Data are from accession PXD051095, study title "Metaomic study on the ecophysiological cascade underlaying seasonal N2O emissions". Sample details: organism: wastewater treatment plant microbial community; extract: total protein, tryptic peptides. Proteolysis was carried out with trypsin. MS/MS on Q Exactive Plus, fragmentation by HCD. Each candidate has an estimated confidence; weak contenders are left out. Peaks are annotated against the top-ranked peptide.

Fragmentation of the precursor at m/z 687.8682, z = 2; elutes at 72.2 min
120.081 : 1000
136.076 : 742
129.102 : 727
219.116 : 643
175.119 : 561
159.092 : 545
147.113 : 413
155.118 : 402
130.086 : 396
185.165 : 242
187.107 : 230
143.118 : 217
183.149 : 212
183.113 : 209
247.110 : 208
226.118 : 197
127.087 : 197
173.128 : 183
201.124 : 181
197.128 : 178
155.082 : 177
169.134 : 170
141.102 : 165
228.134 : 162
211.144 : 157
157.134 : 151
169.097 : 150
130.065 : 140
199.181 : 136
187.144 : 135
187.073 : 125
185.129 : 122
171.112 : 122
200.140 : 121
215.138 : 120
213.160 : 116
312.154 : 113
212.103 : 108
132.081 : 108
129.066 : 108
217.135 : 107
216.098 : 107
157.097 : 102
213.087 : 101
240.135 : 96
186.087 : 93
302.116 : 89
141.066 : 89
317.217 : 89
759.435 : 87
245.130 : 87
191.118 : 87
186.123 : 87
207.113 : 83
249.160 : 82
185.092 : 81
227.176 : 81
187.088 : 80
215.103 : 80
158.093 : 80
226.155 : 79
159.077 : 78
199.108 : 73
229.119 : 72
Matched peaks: 147.113: y1 +K; 317.217: y3 +AV; 247.110: b2 +M(+15.99)V; 129.102: y1-H2O; 130.086: y1-NH3; 183.113: b2-CH4SO; 312.154: b3-CH4SO; 219.116: a2
Peptide call: M(+15.99)VEGVNLLADAVK
Confidence: 45%
Not ruled out: M(+15.99)VEGVNILADAVK [45%]
Measured neutral mass: 1373.722 Da